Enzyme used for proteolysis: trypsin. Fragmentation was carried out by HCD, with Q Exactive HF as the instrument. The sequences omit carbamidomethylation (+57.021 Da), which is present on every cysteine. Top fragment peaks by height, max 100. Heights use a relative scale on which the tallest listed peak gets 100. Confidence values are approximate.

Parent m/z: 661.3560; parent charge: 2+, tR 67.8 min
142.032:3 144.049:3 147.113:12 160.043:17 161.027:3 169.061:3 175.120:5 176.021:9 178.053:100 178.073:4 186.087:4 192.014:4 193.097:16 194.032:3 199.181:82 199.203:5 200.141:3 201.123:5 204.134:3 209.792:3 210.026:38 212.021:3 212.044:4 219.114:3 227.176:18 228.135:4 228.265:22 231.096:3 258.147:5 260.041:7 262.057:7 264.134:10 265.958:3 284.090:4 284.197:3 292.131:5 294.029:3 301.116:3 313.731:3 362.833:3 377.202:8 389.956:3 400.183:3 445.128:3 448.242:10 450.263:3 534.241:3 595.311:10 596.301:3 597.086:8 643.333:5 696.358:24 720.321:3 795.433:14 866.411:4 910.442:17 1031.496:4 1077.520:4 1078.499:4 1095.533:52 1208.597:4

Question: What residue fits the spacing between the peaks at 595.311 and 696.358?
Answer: The observed gap, 101.047, agrees with the residue mass of threonine (T), 101.048.

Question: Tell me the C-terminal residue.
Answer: K, lysine.

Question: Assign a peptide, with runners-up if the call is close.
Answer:
  LIGQDVTFATEK [firm]

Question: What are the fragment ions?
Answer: 199.181 = a2 | 1095.533 = y10 | 696.358 = y6 | 227.176 = b2 | 795.433 = y7 | 147.113 = y1 | 595.311 = y5 | 448.242 = y4 | 377.202 = y3 | 201.123 = int VT | 258.147 = y2-H2O | 1077.520 = y10-H2O | 186.087 = int GQ | 1078.499 = y10-NH3 | 301.116 = int GQD | 219.114 = int FA | 231.096 = int TE | 596.301 = y11-NH3++ | 284.197 = b3 | 400.183 = int GQDV

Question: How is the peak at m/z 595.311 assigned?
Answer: The peak at m/z 595.311 is assigned to y5, which represents the last 5 residues (FATEK), charge 1+.

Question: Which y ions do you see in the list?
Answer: y1, y3, y4, y5, y6, y7 and y10.

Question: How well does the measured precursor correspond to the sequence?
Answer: theoretical_mz=661.3535; error=+3.7 ppm.